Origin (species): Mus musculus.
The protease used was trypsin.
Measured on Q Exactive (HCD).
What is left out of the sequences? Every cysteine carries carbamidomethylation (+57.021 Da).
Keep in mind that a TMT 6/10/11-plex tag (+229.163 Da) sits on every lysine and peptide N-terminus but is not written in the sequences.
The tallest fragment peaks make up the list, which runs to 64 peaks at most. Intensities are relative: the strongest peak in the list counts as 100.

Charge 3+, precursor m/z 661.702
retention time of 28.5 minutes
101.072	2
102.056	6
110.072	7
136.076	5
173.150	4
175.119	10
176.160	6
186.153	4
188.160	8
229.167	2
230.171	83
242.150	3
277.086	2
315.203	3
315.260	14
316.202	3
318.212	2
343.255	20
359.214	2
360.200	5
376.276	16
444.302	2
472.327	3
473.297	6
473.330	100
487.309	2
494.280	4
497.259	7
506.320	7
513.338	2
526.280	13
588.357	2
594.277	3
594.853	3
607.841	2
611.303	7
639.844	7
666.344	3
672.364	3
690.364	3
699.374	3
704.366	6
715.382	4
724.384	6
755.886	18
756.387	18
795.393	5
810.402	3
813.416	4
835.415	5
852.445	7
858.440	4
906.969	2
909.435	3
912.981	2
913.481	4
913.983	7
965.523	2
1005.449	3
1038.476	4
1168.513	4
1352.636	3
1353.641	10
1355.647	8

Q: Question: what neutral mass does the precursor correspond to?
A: 1982.084 Da, which is the difference m/z − 1.00728 multiplied by 3.

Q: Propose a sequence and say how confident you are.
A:
* LYCENEKDPK, high, 99%

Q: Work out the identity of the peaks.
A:
m/z 376.276: y1
m/z 473.330: y2
m/z 588.357: y3
m/z 594.853: y6^2
m/z 343.255: b1
m/z 506.320: b2
m/z 666.344: b3
m/z 795.393: b4
m/z 909.435: b5
m/z 1038.476: b6
m/z 755.886: b8^2
m/z 315.260: a1
m/z 102.056: imm. E
m/z 136.076: imm. Y
m/z 230.171: whole tag
m/z 756.387: b8^2 isotope